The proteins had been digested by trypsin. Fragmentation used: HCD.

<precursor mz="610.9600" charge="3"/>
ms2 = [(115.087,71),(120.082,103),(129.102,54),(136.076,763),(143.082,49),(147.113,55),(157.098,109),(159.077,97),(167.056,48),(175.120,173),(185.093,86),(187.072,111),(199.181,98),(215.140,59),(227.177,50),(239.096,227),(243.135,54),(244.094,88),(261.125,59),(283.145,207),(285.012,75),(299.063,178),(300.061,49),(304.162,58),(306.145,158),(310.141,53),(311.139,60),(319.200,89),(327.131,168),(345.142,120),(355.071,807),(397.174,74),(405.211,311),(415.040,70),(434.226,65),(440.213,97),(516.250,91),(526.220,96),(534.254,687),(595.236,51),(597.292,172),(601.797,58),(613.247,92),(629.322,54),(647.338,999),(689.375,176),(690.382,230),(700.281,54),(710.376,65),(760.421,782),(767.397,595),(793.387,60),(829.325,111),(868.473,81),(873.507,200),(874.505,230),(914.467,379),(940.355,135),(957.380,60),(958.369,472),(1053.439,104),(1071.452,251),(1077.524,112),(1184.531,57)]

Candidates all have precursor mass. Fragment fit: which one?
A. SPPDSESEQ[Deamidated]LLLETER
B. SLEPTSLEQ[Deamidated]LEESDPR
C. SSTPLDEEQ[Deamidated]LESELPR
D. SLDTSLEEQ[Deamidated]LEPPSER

Answer: A
b and y ions matched: 15 for A, 1 for B, 1 for C and 2 for D.

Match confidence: confident, 98%
Peak assignments:
m/z 157.098: a2
m/z 175.120: y1
m/z 185.093: b2
m/z 199.181: LL-28 internal
m/z 215.140: Q[Deamidated]L-28 internal
m/z 227.177: LL internal
m/z 243.135: Q[Deamidated]L internal
m/z 304.162: y2
m/z 310.141: PPD internal
m/z 397.174: b4
m/z 405.211: y3
m/z 526.220: PPDSE internal
m/z 534.254: y4
m/z 595.236: b6-18
m/z 613.247: b6
m/z 629.322: y5-18
m/z 647.338: y5
m/z 700.281: b7
m/z 760.421: y6
m/z 829.325: b8
m/z 873.507: y7
m/z 940.355: b9-18
m/z 958.369: b9
m/z 1053.439: b10-18
m/z 1071.452: b10
m/z 1184.531: b11